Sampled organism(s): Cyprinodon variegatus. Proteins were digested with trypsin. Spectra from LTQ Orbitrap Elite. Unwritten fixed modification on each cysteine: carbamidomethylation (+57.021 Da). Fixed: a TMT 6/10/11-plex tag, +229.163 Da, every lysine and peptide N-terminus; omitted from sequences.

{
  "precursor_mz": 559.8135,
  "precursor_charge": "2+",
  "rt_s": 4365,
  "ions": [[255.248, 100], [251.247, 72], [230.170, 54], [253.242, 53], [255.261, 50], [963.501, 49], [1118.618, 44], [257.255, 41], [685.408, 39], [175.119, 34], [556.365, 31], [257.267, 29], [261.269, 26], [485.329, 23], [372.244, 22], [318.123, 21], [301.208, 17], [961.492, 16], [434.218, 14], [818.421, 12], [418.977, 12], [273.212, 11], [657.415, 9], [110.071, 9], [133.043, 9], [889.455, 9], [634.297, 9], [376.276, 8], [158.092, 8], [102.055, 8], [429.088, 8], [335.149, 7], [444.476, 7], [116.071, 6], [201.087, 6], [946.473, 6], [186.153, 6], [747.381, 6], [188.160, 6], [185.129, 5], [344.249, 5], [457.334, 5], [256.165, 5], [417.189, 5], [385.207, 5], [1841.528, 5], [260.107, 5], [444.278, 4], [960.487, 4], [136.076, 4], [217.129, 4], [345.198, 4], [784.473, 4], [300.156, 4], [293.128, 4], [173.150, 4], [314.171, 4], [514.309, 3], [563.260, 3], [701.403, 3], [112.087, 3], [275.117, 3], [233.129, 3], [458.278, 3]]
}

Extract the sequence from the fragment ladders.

A neutral mass of 1117.612 Da follows from the precursor at m/z 559.8135 with charge 2+.

The y ions, taken from the C-terminus, build up from water plus a proton (19.018):
y1 175.119: +156.101 = R
y2 335.149: +160.030 = C(+57.02)
y3 434.218: +99.069 = V
y4 563.260: +129.042 = E
y5 634.297: +71.037 = A
y6 747.381: +113.084 = L/I
y7 818.421: +71.040 = A
Last y ion to MH+: 300.20 = A with the terminal +229.16

The b series is read from the N-terminus and starts from a proton (1.007):
b1 301.208: +300.201 = A with the terminal +229.16
b2 372.244: +71.036 = A
b3 485.329: +113.085 = L/I
b4 556.365: +71.036 = A
b5 685.408: +129.043 = E
b6 784.473: +99.065 = V
Spacing between the final b ion and MH+ minus water: 316.14 = a mass that would fit C(+57.02) + R

Calculated mass 1117.612 Da; matched peptide AALAEVCR. The steps do not tell L from I, so the letters chosen there are not shown by the ladders.

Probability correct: 99%
Fragment matches: 102.06 imm(E) | 112.09 imm(R-17) | 133.04 imm(C(cam)) | 158.09 y1-17 | 175.12 y1 | 230.17 intact tag | 256.17 internal ALA | 273.21 a1 | 300.16 internal AEV | 301.21 b1 | 314.17 internal LAE | 318.12 y2-17 | 335.15 y2 | 344.25 a2 | 372.24 b2 | 385.21 internal ALAE | 417.19 y3-17 | 434.22 y3 | 457.33 a3 | 485.33 b3 | 556.37 b4 | 563.26 y4 | 634.30 y5 | 657.42 a5 | 685.41 b5 | 747.38 y6 | 784.47 b6 | 818.42 y7 | 1118.62 prec